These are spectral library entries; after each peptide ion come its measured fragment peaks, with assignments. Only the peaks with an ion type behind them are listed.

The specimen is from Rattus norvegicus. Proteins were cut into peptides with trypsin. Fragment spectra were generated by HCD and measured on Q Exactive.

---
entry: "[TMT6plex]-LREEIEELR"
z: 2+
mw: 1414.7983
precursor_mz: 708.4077
mz: [699.893, 288.203, 175.119, 1128.609, 230.170, 1100.614, 564.809, 999.566, 158.093, 271.177, 1111.579, 417.246, 740.413, 659.372, 102.055, 499.356, 112.087, 500.287, 982.536, 315.259, 917.456, 971.575, 853.498, 899.441, 157.108, 343.254, 788.410, 757.443, 600.399]
intensity: [999, 761, 644, 434, 412, 269, 196, 149, 147, 119, 108, 104, 102, 100, 90, 89, 87, 86, 79, 51, 46, 45, 42, 38, 38, 35, 34, 34, 33]
assignment: ["prec-NH3++", "y2", "y1", "b7", "cleaved tag", "a7", "b7++", "b6", "y1-NH3", "y2-NH3", "b7-NH3", "y3", "b4-NH3", "y5", "immonium E", "b2", "immonium R-NH3", "b6++", "b6-NH3", "a1", "y7", "a6", "b5-NH3", "y7-H2O", "y1-H2O", "b1", "y6", "b4", "a3"]
Match confidence: 99%

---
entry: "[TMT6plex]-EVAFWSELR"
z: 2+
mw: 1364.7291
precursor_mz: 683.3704
mz: [288.202, 676.384, 359.212, 175.118, 529.319, 230.170, 458.280, 1007.531, 908.464, 159.092, 1078.536, 949.501, 331.217, 862.460, 271.176, 690.353, 504.273, 921.502, 158.092, 120.080]
intensity: [999, 775, 619, 601, 518, 496, 421, 419, 414, 359, 305, 192, 179, 150, 123, 117, 112, 111, 108, 71]
assignment: ["y2", "b4", "b1", "y1", "b3", "cleaved tag", "b2", "y8", "y7", "immonium W", "b7", "b6", "a1", "b5", "y2-NH3", "y5", "y4", "a6", "y1-NH3", "immonium F"]
Match confidence: 99%

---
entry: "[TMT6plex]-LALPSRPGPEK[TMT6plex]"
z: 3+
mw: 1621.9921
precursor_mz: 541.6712
mz: [230.170, 376.276, 527.376, 414.291, 641.379, 756.443, 315.259, 549.320, 343.254, 659.390, 434.284, 548.820, 378.727, 301.689, 602.370, 640.883, 499.379, 112.087]
intensity: [999, 476, 359, 354, 256, 223, 192, 187, 164, 161, 158, 145, 123, 83, 81, 75, 51, 43]
assignment: ["cleaved tag", "y1", "b3", "b2", "y4-H2O", "y5", "a1", "y8++ isotope", "b1", "y4", "b6++", "y8++", "y5++", "y3++", "y3", "y10++", "a3", "immonium R-NH3"]
Match confidence: 99%